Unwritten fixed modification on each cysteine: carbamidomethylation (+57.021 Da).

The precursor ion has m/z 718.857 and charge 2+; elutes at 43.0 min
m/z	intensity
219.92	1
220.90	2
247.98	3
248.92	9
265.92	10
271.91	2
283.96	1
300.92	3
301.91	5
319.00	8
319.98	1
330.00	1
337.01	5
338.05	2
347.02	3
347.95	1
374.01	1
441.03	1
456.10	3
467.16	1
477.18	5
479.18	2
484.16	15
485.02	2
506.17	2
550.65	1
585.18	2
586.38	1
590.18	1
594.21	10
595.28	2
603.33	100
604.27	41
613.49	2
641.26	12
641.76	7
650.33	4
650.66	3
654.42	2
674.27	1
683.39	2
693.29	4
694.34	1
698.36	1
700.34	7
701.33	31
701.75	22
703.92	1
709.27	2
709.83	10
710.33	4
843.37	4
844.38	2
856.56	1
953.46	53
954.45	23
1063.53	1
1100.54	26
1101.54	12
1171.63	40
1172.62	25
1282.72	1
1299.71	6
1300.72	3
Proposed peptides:
#1 HQAFPYVGYAAGR (0.99)
Modifications: none | Molecular formula: C67H93N19O17 | Theoretical neutral mass: 1435.6997 Da | Backbone bonds with an ion: 7 of 12 | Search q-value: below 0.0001 | Observed mass: 1435.699 Da | Order not fixed by the main ion series: P5-Y6, G8-A11, G12-R13
What each peak is: 247.98 -> b2-H2O; 248.92 -> b2-NH3; 265.92 -> b2; 319.00 -> b3-H2O; 337.01 -> b3; 456.10 -> a4; 477.18 -> y9^2; 484.16 -> b4; 485.02 -> b4+i; 594.21 -> y6; 595.28 -> y6+i; 603.33 -> b11^2; 650.33 -> y12^2; 693.29 -> y7; 694.34 -> y7+i; 709.83 -> parent-H2O^2; 843.37 -> b7; 844.38 -> b7+i; 953.46 -> y9; 954.45 -> y9+i; 1100.54 -> y10; 1101.54 -> y10+i; 1171.63 -> y11; 1172.62 -> y11+i; 1299.71 -> y12; 1300.72 -> y12+i

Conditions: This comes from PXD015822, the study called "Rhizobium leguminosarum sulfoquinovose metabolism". Derived from Rhizobium cf. leguminosarum. Sample conditions: material: whole cell lysate; treatment: sulfoquinovose. The digesting enzyme was trypsin. Instrument: LTQ Orbitrap Elite; fragmentation: CID. Fragment masses are of low resolution, good to about 0.5 m/z.